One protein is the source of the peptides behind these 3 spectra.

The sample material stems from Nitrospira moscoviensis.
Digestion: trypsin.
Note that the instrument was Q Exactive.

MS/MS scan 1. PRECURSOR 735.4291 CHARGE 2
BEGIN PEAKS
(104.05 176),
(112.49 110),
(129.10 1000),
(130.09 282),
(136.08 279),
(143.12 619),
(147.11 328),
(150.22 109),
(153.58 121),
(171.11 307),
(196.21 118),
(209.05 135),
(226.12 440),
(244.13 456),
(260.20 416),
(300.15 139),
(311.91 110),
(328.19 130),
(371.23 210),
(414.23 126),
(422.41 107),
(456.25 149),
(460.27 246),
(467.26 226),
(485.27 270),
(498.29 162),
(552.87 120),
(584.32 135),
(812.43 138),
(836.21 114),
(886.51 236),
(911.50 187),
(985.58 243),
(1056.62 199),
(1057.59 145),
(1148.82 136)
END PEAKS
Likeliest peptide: GIDKAVEVVVAELK
Confidence in the match: 99%
Peaks accounted for: y1-H2O at 129.10; a2 at 143.12; int DK at 244.13; y2 at 260.20; y1 at 147.11; b2 at 171.11; y1-NH3 at 130.09; b5 at 485.27; y4 at 460.27; y9 at 985.58; y8 at 886.51; b5-H2O at 467.26; y3-H2O at 371.23; y10 at 1056.62; b9 at 911.50; b9^2+ at 456.25; int AVE at 300.15; b8 at 812.43; b6 at 584.32; b4 at 414.23

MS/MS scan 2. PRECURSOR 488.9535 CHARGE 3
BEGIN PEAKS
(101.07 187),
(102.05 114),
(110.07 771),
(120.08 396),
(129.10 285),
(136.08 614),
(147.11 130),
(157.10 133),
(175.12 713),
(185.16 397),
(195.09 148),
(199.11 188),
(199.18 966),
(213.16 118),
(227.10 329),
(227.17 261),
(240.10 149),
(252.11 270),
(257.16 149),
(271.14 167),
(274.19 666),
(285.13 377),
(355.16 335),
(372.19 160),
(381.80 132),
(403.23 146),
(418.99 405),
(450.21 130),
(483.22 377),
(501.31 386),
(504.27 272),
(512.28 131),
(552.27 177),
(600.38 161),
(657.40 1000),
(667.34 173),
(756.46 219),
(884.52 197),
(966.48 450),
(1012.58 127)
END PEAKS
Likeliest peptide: LIPEQQVGVNIVR
Confidence in the match: 99%
Peaks accounted for: y6 at 657.40; a2 at 199.18; y1 at 175.12; y2 at 274.19; y4 at 501.31; int PEQQ at 483.22; int PEQ at 355.16; b2 at 227.17; y7 at 756.46; y8 at 884.52; imm(Q) at 101.07; int GVN at 271.14; y5 at 600.38; y2-NH3 at 257.16; y9 at 1012.58; imm(E) at 102.05
Likely also present: IVFHGLEYTEVR, 3+, precursor 488.26. Ions: b2 at 213.16; y3 at 403.23; y4 at 504.27; y5 at 667.34; y8 at 966.48

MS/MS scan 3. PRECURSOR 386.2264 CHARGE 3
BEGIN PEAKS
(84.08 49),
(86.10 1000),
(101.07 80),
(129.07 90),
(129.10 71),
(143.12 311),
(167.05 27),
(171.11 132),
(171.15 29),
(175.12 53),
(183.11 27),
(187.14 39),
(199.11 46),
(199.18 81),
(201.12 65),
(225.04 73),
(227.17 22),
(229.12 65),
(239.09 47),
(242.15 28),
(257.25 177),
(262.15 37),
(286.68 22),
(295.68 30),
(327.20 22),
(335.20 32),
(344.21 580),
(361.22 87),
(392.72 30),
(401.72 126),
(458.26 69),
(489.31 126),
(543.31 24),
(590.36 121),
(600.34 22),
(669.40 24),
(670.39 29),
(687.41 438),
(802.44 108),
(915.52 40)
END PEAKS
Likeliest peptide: AGIIDPTKVSR
Confidence in the match: 99%
Peaks accounted for: imm(L/I) at 86.10; y6^2+ at 344.21; y6 at 687.41; int GI-CO at 143.12; int GI at 171.11; y4 at 489.31; y7^2+ at 401.72; y5 at 590.36; y7 at 802.44; b2 at 129.07; y3 at 361.22; int II-CO at 199.18; a2 at 101.07; y8^2+ at 458.26; int ID at 229.12; int ID-CO at 201.12; y1 at 175.12; imm(K-NH3) at 84.08; int PT at 199.11; y8 at 915.52; y2 at 262.15; y6-H2O^2+ at 335.20; y5^2+ at 295.68; y7-H2O^2+ at 392.72; b3 at 242.15; y10^2+ at 543.31; y6-H2O at 669.40; y5-H2O^2+ at 286.68; int II at 227.17; int PTK at 327.20

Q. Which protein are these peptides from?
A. Chaperonin GroEL (groEL, A0A0K2G9S5).

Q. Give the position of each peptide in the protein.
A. GIDKAVEVVVAELK (118-131), LIPEQQVGVNIVR (430-442), AGIIDPTKVSR (490-500).

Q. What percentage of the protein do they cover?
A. 38 of its 545 residues (7%).